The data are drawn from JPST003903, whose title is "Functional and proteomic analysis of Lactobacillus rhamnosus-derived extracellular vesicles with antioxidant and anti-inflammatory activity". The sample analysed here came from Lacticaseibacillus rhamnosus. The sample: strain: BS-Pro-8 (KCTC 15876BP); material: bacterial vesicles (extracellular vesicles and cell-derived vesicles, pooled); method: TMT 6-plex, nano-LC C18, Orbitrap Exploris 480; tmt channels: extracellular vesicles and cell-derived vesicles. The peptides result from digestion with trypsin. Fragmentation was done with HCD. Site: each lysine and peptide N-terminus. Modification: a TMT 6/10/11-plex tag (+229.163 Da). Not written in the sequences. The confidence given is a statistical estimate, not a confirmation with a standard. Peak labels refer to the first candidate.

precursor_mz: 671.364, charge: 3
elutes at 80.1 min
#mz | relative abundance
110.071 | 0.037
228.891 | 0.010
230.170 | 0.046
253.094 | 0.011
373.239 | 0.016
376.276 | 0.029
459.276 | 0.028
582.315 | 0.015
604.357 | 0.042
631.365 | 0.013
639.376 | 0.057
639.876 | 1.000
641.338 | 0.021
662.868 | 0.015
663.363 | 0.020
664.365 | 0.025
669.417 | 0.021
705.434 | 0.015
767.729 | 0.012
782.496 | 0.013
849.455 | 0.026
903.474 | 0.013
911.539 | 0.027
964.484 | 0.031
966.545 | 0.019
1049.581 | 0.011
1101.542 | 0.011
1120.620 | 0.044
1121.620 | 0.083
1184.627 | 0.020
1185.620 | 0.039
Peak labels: imm. H (110.071) | intact tag (230.170) | b2+ (459.276) | b8++ (582.315) | y6+ (663.363) | b4+ (669.417) | b5+ (782.496) | y8+ (849.455) | b6+ (911.539) | y9+ (964.484) | y10+ (1101.542)
ID: TQPILEHDSVAFQAAR
Assignment confidence: 90%
Modifications: only the fixed ones
Calculated monoisotopic mass: 2011.0690 Da
Explained intensity: 16%
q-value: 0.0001
Neutral mass: 2011.070 Da
Residues whose order the peaks leave open: T1-Q2, P3-I4, S9-V10, A11-R16